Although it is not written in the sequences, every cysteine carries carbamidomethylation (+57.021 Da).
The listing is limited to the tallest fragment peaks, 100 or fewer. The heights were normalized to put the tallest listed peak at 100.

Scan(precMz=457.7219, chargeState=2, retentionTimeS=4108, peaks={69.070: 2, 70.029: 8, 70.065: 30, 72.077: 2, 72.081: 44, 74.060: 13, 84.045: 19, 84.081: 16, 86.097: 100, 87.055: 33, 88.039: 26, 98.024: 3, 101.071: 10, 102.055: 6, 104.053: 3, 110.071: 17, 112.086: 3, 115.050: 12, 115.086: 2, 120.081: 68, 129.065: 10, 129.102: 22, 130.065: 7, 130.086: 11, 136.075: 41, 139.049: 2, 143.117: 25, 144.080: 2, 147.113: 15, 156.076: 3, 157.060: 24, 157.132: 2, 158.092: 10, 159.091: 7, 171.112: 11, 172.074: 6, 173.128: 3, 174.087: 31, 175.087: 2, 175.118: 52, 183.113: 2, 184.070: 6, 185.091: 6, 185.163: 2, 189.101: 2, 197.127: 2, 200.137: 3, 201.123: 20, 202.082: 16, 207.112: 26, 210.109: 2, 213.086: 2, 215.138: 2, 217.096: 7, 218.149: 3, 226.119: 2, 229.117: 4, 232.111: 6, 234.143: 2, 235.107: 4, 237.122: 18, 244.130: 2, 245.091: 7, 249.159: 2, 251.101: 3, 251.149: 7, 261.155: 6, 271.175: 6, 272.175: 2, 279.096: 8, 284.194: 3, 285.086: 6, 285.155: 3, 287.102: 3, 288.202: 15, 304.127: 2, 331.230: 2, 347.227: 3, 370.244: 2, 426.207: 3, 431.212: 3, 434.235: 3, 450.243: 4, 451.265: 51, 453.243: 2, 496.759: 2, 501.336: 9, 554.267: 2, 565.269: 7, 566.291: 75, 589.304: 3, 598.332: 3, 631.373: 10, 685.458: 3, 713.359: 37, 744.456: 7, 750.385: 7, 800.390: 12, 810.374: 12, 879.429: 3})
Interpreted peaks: imm(L/I) (86.10), y4 (566.29), imm(F) (120.08), y1 (175.12), y3 (451.27), imm(Y) (136.08), y5 (713.36), a1 (87.06), a2 (174.09), internal SF-CO (207.11), imm(D) (88.04), b2 (202.08), y2 (288.20), y6 (800.39), y1-NH3 (158.09), internal DY (279.10), internal SF-H2O (217.10), b2-H2O (184.07), y2-NH3 (271.18), internal SF (235.11), y3-NH3 (434.24), internal DY-CO (251.10), imm(R-NH3) (112.09)
Suggested sequence: NSFDYLR
Confidence: confident
Modified residues: none; Chemical formula: C41H59N11O13; Precursor mass error: -0.1 ppm; Explained intensity: 53%; Backbone bonds with an ion: 6 of 6; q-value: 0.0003; Observed mass: 913.429 Da

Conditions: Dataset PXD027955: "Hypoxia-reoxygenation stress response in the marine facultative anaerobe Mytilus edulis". Biological source: Mytilus edulis. Sample conditions: material: digestive gland mitochondria; extract: phosphoprotein enrichment; treatment: hypoxia-reoxygenation (10 min anoxia, 15 min reoxygenation). The proteins had been digested by trypsin. These spectra were measured on Q Exactive.